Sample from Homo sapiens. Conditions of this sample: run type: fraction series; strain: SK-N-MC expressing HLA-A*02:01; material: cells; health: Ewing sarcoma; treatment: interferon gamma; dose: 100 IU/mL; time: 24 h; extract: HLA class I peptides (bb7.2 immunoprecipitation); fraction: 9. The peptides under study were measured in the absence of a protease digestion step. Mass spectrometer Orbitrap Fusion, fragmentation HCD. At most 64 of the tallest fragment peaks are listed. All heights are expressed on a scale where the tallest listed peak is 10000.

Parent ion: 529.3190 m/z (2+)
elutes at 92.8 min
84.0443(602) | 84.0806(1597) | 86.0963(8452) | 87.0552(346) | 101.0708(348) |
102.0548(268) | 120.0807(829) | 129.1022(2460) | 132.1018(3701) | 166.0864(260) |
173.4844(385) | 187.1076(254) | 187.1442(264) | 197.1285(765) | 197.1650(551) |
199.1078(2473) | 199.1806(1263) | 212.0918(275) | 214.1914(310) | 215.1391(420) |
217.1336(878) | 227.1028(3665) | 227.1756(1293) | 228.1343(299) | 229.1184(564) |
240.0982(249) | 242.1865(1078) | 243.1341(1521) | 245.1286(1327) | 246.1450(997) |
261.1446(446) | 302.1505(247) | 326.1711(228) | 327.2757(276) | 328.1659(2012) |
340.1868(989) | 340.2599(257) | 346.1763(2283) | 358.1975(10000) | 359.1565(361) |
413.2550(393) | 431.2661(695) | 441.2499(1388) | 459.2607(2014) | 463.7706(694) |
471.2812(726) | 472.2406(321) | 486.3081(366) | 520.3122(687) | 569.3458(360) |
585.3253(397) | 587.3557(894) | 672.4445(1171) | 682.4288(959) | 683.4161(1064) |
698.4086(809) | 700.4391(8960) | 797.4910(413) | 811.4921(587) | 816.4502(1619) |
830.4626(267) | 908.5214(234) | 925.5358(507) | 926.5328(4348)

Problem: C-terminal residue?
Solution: That is leucine or isoleucine (L/I).

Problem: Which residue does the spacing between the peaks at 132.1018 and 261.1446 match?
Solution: The spacing of 129.0428 matches glutamate (E), whose residue mass is 129.0426.

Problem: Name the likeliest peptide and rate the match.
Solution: KLPFTIPEL [very strong]

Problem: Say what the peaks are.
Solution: y1 (132.1018), y2 (261.1446), y3 (358.1975), y4 (471.2812), y7 (816.4502), b2 (242.1865), b4 (486.3081), b5 (587.3557), b6 (700.4391), b7 (797.4910), b8 (926.5328), b8 2+ (463.7706), y2-H2O (243.1341), y3-H2O (340.1868), b5-H2O (569.3458), b6-H2O (682.4288), b6-NH3 (683.4161), b8-H2O (908.5214), a2 (214.1914), a6 (672.4445), prec-H2O 2+ (520.3122), int. TI-CO (187.1442), int. TI-H2O (197.1285), int. PE-CO (199.1078), int. TI (215.1391), int. PF-CO (217.1336), int. PE (227.1028), int. PF (245.1286), int. PFT-H2O (328.1659), int. PFT (346.1763), int. LPFT (459.2607), imm(E-H2O) (84.0443), imm(K-NH3) (84.0806), imm(L/I) (86.0963), imm(E) (102.0548), imm(F) (120.0807)
Probably mixed in: ILLTEQINL, 2+, precursor 528.82. Ions: b2 (227.1756), y2 (246.1450), b3 (340.2599), b6 (698.4086), b7 (811.4921), y7 (830.4626), b8 (925.5358)